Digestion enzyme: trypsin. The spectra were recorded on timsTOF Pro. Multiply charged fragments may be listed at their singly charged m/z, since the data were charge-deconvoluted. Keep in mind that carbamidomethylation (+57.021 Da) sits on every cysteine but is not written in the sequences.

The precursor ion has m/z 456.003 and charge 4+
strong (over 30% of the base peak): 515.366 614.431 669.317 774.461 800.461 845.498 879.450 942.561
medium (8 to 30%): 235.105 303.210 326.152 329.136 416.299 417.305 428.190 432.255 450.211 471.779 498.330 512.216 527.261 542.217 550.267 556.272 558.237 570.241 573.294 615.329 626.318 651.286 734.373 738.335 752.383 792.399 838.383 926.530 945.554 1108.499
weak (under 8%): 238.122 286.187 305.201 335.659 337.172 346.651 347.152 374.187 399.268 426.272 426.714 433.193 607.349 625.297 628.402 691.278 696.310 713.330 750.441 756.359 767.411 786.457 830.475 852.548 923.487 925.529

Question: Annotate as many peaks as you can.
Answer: y2 +KR (303.210); y3 +L (416.299); y4 +V (515.366); y5 +V (614.431); y6 +C (774.461); y7 +A (845.498); y8 +P (942.561); y8^2+ (471.779); b6 (669.317); b8 +PI (879.450); y2-NH3 (286.187); y3-NH3 (399.268); y4-NH3 (498.330); y8-NH3 (925.529); b6-H2O^2+ (326.152); int(PACVV) (527.261)

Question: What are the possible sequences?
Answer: VHSCGKPIPACVVLKR
Certainty: very strong, 99%

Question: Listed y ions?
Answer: y2, y3, y4, y5, y6, y7 and y8.

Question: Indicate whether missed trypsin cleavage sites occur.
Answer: n = 1; after K15.

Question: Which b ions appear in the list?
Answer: b6 and b8.

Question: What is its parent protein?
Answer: A-kinase anchor protein 4 (Akap4, Q60662), residues 353 to 368; the same sequence is also encoded elsewhere (other genes: 1).